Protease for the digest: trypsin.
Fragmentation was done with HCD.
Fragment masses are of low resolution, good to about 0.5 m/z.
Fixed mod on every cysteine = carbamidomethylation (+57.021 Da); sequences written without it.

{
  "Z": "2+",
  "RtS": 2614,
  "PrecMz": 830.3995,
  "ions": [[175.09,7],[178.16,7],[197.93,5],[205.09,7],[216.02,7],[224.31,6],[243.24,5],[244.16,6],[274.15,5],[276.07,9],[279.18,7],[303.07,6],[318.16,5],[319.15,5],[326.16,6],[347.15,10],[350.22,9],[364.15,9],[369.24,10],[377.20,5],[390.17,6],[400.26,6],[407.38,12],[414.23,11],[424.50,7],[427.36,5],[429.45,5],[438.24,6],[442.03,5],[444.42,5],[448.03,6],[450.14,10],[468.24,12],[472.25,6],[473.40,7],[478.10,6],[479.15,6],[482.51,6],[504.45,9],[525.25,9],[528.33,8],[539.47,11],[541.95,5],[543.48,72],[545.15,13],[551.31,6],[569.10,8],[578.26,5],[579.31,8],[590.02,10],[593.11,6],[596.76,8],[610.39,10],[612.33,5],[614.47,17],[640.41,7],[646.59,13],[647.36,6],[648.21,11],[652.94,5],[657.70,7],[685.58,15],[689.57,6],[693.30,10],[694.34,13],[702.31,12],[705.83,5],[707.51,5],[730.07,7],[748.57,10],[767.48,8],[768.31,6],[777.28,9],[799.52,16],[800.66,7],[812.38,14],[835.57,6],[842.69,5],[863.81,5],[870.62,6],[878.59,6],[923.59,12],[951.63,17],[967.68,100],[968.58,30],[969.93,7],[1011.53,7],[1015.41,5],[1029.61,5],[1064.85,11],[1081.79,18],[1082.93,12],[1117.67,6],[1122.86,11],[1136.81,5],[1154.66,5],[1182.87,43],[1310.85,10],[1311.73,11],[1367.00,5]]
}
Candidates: {"AMM[Oxidation]GATNPANAAPGTIR": "70%", "AM[Oxidation]MGATNPANAAPGTIR": "30%"}
Source protein: Nucleoside diphosphate kinase (ndk, Q9RRJ1)
Position in protein: 86-102
Organism: Deinococcus radiodurans
Peak annotations, assuming the first: {"b3": 350.22, "b4": 407.38, "y4-NH3": 429.45, "y5": 543.48, "a6": 551.31, "b6": 579.31, "y6": 614.47, "y7": 685.58, "b7": 693.30, "y8": 799.52, "y8 13C": 800.66, "y9": 870.62, "y10": 967.68, "y10 13C": 968.58, "b11-NH3": 1029.61, "y11": 1081.79, "y11 13C": 1082.93, "b12": 1117.67, "y12": 1182.87, "y14": 1310.85}